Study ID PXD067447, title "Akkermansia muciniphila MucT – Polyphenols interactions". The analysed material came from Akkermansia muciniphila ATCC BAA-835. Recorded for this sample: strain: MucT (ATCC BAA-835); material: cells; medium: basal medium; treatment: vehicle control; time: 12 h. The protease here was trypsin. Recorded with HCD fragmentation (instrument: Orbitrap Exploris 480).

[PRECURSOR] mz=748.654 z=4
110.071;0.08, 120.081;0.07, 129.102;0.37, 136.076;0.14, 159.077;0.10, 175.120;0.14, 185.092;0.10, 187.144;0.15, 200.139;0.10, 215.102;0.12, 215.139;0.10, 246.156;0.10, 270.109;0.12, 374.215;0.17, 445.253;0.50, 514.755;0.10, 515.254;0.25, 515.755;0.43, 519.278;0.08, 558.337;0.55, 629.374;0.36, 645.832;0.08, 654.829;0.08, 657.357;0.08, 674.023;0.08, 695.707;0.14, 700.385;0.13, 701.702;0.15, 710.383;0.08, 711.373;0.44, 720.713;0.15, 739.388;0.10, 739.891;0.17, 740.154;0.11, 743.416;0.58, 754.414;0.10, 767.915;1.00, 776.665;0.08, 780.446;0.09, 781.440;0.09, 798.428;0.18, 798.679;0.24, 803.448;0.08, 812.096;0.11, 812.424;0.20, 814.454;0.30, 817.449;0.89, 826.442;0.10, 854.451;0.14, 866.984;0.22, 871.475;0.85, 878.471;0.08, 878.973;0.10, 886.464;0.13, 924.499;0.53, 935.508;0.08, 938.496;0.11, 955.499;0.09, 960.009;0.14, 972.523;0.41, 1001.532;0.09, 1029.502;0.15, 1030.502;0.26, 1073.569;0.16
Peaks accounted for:
immonium H	110.071
int AS	159.077
y1	175.120
a2	187.144
int AK	200.139
int VD	215.102
b2	215.139
y2	246.156
y3	374.215
y4	445.253
y5	558.337
y6	629.374
b13-H2O 2+	645.832
b13 2+	654.829
b6	657.357
b20 3+	674.023
b7-H2O	710.383
b14 2+	711.373
y7	743.416
b15 2+	767.915
b25 3+	812.096
b25 3+ iso1	812.424
y8	814.454
b16 2+	817.449
y9-NH3	854.451
b17 2+	866.984
y9	871.475
b9	886.464
b18 2+	924.499
y10-NH3	955.499
b19 2+	960.009
y10	972.523
b20-H2O 2+	1001.532
y11	1073.569
Rank 1: TLAKQDASAPHSTLLVVDATTGANALAQAR
Est. probability: 99%
Other candidates: none in contention
Formula: C127H215N39O44 | Intensity explained: 68% | Bonds covered: 20 of 29 | Source protein: Signal recognition particle-docking protein FtsY (Amuc_0425, B2UNF1) | Protein's organism: Akkermansia muciniphila | Residues whose order the peaks leave open: T1-L2, A3-D6, A7-A9, P10-T13